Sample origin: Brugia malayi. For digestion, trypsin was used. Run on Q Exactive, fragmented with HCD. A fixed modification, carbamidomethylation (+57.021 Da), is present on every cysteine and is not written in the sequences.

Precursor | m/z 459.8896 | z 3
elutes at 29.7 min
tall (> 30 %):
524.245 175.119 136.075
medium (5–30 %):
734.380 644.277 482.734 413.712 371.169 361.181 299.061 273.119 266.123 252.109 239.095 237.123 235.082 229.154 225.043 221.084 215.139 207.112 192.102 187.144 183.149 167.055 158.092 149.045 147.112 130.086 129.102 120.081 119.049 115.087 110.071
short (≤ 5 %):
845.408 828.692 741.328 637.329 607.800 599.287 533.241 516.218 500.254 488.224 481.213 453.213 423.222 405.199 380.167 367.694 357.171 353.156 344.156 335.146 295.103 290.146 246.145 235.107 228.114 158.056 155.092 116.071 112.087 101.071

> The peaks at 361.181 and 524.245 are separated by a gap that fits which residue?
The peaks are 163.064 apart, matching tyrosine (Y) with residue mass 163.063.

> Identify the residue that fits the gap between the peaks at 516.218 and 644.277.
The separation is 128.059, consistent with glutamine (Q) at residue mass 128.059.

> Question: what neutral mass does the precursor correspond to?
Using (m/z − 1.00728) × 3, the mass is 1376.647 Da.

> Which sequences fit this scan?
YTNHQPIYADR [very high, 99%]

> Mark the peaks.
- 101.071: imm. Q
- 110.071: imm. H
- 112.087: imm. R-NH3
- 136.075: imm. Y
- 158.092: y1-NH3
- 175.119: y1
- 207.112: int. YA-CO
- 235.107: int. YA
- 237.123: a2
- 252.109: int. NH
- 266.123: int. HQ
- 273.119: y2-NH3
- 290.146: y2
- 335.146: int. TNH-H2O
- 344.156: y3-NH3
- 353.156: int. TNH
- 361.181: y3
- 367.694: y6++
- 371.169: b6++
- 380.167: int. NHQ
- 481.213: int. TNHQ
- 488.224: a4
- 500.254: y8++
- 516.218: b4
- 524.245: y4
- 599.287: y10-NH3++
- 607.800: y10++
- 637.329: y5
- 644.277: b5
- 734.380: y6
- 741.328: b6
- 845.408: y7-NH3

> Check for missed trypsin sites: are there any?
Zero missed sites.